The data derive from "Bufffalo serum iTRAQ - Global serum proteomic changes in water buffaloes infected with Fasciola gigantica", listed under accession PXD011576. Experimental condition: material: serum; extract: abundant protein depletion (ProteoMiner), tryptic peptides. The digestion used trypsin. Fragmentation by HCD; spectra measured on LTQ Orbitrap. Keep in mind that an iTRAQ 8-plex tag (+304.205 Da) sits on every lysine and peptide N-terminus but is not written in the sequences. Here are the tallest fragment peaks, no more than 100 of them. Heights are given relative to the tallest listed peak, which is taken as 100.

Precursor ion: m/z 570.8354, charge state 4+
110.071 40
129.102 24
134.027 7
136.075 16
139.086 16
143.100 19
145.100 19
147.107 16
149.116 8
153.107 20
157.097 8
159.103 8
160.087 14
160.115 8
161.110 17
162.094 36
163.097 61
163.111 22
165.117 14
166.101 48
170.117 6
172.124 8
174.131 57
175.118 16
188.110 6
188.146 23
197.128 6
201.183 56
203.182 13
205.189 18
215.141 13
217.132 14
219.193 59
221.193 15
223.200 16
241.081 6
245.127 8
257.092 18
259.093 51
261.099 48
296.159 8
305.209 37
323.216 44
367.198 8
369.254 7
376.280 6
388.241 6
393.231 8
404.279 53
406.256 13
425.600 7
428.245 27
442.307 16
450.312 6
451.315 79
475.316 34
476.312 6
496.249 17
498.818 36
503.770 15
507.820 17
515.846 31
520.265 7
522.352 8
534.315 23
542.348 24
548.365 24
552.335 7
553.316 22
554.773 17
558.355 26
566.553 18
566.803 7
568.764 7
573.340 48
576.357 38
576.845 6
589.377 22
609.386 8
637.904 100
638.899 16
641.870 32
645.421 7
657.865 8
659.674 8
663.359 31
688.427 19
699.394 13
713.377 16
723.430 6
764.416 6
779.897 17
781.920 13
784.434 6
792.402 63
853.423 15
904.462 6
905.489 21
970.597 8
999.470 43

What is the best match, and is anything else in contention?
TQEELTPFFKK
Posterior probability: 99%

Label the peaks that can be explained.
cleaved tag at 305.209, b1 at 406.256, y5^3+ at 425.600, y2^2+ at 442.307, y1 at 451.315, y3^2+ at 515.846, b2 at 534.315, y4^2+ at 589.377, y5^2+ at 637.904, b3 at 663.359, y6^2+ at 688.427, b4 at 792.402, b5 at 905.489

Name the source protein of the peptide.
Apolipoprotein A-II (APOA2, P81644), residues 68 to 78.

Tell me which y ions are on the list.
y1, y2, y3, y4, y5 and y6.

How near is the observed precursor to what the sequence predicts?
From the calculated m/z, 570.8396, an error of -7.4 ppm follows.